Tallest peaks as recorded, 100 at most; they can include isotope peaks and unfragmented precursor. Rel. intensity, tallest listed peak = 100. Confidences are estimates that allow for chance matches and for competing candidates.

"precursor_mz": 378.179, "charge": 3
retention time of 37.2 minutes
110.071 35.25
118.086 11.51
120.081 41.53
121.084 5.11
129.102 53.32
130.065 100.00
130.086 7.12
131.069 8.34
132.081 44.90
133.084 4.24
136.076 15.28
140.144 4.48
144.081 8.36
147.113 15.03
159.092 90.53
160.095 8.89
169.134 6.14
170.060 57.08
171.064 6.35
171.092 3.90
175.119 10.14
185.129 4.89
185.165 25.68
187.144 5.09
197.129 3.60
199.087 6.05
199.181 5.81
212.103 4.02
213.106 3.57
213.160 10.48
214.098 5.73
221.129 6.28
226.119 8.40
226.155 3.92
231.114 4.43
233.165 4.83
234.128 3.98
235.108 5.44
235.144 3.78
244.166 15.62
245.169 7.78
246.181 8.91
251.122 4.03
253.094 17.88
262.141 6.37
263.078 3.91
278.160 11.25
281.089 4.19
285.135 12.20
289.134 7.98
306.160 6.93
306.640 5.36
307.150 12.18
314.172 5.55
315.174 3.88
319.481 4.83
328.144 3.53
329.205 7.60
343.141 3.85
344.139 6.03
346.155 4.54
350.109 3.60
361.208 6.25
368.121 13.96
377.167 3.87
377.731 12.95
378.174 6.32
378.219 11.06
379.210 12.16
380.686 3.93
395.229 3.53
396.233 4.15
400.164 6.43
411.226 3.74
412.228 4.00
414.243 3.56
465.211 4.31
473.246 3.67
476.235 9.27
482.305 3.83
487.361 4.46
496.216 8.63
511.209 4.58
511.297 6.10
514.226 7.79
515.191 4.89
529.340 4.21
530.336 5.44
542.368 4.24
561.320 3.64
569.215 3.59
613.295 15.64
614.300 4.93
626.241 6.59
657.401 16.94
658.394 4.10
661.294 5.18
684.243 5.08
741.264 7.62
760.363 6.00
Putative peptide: WWFHDDKV (prob. 99%)
Molecular formula: C56H69N13O13 | Calculated monoisotopic mass: 1131.5138 Da | Intensity explained: 28% | Bonds covered: 6 of 7 | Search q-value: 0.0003
What each peak is: 118.09: y1+; 246.18: y2+; 361.21: y3+; 476.24: y4+; 613.30: y5+; 307.15: y5++; 760.36: y6+; 380.69: y6++; 465.21: y7-NH3++; 368.12: HDD internal; 400.16: FHD internal; 496.22: HDDK internal; 515.19: FHDD internal; 110.07: H immonium; 120.08: F immonium; 159.09: W immonium; 121.08: F immonium M+1; 160.10: W immonium M+1; 614.30: y5+ M+1

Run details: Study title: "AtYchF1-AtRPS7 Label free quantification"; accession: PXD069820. Species of origin: Arabidopsis thaliana. Total protein from 11-day-old whole seedlings, chloroform-methanol precipitation, urea lysis, DTT/iodoacetamide, overnight tryptic digestion, C18 desalting; label-free LC-MS/MS on an Orbitrap Fusion Lumos. Sample conditions: material: whole seedlings; time: 11 days old. The digesting enzyme was trypsin. MS/MS on Orbitrap Fusion Lumos, fragmentation by HCD.